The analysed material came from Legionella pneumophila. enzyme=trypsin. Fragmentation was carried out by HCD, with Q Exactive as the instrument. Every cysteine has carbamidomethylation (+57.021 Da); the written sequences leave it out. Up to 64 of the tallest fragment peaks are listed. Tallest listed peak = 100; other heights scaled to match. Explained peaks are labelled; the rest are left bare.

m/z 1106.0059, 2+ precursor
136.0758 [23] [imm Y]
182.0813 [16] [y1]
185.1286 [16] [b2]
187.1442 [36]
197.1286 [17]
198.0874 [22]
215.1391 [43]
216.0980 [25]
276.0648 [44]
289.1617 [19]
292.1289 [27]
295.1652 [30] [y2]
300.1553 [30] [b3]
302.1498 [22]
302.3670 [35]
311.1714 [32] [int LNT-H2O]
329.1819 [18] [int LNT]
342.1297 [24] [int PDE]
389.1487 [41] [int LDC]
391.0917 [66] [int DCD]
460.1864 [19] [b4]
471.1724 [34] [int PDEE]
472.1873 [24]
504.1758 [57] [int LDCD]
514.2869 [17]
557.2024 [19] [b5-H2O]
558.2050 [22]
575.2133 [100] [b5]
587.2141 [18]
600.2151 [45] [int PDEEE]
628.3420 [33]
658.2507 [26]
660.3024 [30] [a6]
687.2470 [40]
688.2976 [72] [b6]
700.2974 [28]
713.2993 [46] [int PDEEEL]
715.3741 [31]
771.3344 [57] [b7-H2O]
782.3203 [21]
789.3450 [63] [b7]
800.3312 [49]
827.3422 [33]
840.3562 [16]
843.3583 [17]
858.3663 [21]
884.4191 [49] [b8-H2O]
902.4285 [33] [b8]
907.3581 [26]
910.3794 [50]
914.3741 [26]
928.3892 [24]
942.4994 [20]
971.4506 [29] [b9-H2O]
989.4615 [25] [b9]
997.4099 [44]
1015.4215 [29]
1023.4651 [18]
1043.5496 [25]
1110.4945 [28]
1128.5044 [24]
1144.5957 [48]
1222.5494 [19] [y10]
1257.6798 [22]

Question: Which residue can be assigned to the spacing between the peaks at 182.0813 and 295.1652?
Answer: The gap equals 113.0839 and corresponds to leucine or isoleucine (L/I), which has a residue mass of 113.0841.

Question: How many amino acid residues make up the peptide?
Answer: Peptide length = 19 residues.

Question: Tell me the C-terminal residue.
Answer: Tyrosine, symbol Y.

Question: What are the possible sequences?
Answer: ALDCDITLSPDEEELNTLY
Estimated confidence: high, 99%